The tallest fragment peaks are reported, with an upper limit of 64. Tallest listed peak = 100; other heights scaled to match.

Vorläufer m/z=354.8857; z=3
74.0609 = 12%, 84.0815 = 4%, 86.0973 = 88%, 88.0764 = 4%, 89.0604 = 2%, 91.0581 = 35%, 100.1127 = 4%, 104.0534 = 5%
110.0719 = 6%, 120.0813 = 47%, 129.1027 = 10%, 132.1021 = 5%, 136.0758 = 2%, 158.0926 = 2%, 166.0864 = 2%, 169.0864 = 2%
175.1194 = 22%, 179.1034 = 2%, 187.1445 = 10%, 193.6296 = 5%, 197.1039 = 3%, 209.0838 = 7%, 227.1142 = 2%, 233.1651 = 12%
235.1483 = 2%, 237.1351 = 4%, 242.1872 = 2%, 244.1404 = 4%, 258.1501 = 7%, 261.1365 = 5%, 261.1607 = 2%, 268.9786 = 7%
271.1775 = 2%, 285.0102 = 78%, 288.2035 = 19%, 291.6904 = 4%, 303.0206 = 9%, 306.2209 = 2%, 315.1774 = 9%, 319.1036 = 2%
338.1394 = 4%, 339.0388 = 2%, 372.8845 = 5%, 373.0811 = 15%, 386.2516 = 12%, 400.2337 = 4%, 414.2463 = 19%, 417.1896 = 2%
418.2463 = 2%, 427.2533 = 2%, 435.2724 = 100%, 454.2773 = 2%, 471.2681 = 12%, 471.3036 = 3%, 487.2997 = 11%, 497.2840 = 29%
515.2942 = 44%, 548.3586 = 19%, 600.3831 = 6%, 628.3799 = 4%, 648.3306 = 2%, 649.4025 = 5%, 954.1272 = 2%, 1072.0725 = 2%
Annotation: 435.2724 (y3); 86.0973 (L/I immonium); 120.0813 (F immonium); 515.2942 (b5); 497.2840 (b5-H2O); 175.1194 (y1); 288.2035 (y2); 414.2463 (b4); 548.3586 (y4); 74.0609 (T immonium); 386.2516 (a4); 233.1651 (int IF-CO); 487.2997 (a5); 315.1774 (b3); 258.1501 (b5 2+); 600.3831 (a6); 649.4025 (y5); 244.1404 (b2); 628.3799 (b6); 418.2463 (y3-NH3); 271.1775 (y2-NH3); 261.1607 (int IF); 227.1142 (b2-NH3); 158.0926 (b3 2+)
Leading candidate: SRAVTIFIR - firm, 99%
Theoretical neutral mass: 1061.6346 Da
Error: +0.7 ppm
Cleavages seen: 7 of 8
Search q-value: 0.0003
Protein: T-complex protein 1 subunit epsilon (CCT5, P48643)
Residues: 380-388
Taxon: Homo sapiens
Neutral mass: 1061.635 Da

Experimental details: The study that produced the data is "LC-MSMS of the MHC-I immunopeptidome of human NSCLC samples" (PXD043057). The sample material stems from Homo sapiens. The sample: material: lung tumor tissue; clinical group: non-small cell lung carcinoma; extract: MHC class I immunoprecipitation (W6/32), eluted peptides. The peptides under study were measured in the absence of a protease digestion step. Spectrometer: orbitrap.